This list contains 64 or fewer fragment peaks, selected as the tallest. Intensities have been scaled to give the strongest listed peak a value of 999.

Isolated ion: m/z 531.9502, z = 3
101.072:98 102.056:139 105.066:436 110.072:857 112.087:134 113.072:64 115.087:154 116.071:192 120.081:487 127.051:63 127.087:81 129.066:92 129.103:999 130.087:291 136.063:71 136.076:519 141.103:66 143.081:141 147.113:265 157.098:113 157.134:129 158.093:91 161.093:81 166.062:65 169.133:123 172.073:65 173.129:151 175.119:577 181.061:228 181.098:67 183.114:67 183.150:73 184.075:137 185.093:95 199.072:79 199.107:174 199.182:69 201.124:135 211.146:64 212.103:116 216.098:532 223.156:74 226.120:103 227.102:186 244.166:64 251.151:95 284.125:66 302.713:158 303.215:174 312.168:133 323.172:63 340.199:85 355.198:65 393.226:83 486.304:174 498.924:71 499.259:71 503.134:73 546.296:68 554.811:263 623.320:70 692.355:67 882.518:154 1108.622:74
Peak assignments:
ion	m/z
y1	147.113
y4	486.304
y8	882.518
y10	1108.622
y10++	554.811
b2	216.098
y1-H2O	129.103
y1-NH3	130.087
y10-NH3++	546.296
b2-NH3	199.072
Imm-Q	101.072
Imm-E	102.056
Likeliest peptide: SQVGNPEGPNKPNKK, 90%
Modified residues: none
Molecular formula: C67H112N22O23
Calculated mass: 1592.8271 Da
Share of listed intensity explained: 29%
Cleavages seen: 5 of 14
Neutral mass: 1592.829 Da
Order not fixed by the main ion series: S1-Q2, V3-N5, P6-E7, G8-K11, P12-K14

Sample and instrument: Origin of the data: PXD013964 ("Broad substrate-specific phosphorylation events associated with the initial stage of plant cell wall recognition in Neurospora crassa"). The specimen is from Neurospora crassa. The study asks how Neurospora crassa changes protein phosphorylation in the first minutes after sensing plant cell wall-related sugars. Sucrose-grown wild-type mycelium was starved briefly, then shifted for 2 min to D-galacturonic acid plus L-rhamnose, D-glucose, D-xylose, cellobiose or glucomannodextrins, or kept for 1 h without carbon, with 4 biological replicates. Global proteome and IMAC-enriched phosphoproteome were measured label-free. Proteolysis: trypsin. MS/MS acquired on Q Exactive.